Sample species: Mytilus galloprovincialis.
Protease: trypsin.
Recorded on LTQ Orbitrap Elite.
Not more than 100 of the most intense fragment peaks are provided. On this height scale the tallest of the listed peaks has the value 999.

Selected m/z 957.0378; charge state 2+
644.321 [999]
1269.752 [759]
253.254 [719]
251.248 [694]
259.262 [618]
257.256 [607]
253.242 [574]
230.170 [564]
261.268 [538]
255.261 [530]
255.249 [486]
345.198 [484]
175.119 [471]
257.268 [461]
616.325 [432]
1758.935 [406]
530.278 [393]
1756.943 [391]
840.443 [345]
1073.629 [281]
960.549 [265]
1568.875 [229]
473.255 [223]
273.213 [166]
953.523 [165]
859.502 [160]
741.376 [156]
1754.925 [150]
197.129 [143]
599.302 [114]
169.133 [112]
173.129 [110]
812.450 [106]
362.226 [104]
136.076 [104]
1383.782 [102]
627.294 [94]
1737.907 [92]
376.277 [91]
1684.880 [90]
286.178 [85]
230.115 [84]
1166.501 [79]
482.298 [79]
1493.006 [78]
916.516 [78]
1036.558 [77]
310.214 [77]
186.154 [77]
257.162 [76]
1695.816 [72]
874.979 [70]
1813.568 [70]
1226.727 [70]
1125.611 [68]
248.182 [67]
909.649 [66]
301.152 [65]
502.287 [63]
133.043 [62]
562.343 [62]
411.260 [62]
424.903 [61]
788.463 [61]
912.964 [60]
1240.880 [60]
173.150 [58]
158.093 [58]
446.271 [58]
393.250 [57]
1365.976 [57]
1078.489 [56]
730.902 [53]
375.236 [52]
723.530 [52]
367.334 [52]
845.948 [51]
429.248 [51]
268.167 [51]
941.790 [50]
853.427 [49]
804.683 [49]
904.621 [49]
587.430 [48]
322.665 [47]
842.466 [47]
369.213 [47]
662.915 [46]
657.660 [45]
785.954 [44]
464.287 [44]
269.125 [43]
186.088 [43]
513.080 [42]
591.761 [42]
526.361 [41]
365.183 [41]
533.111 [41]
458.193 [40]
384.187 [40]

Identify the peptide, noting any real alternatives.
(tmt)-DQGNPVLTAITQATVR
Reliability: 99%

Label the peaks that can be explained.
| m/z | ion |
|---|---|
| 158.09 | y1-NH3 |
| 175.12 | y1 |
| 230.17 | cleaved tag |
| 257.16 | y2-NH3 |
| 268.17 | internal LTA-H2O |
| 269.13 | internal GNP |
| 286.18 | internal LTA |
| 301.15 | internal TQA |
| 310.21 | internal PVL |
| 345.20 | b1 |
| 375.24 | y3 |
| 411.26 | internal PVLT |
| 429.25 | y4-NH3 |
| 446.27 | y4 |
| 473.26 | b2 |
| 482.30 | internal PVLTA |
| 502.29 | a3 |
| 530.28 | b3 |
| 616.33 | a4 |
| 627.29 | b4-NH3 |
| 644.32 | b4 |
| 741.38 | b5 |
| 788.46 | y7 |
| 812.45 | a6 |
| 840.44 | b6 |
| 842.47 | y8-NH3 |
| 859.50 | y8 |
| 953.52 | b7 |
| 960.55 | y9 |
| 1036.56 | b8-H2O |
| 1073.63 | y10 |
| 1125.61 | b9 |
| 1269.75 | y12 |
| 1568.88 | y15 |

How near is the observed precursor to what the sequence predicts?
Calculated m/z: 957.0363; error: +1.6 ppm.

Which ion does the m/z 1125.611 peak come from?
Ion b9 is the peak at m/z 1125.611: the first 9 residues (DQGNPVLTA), charge 1+.

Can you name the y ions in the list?
y1, y3, y4, y7, y8, y9, y10, y12 and y15.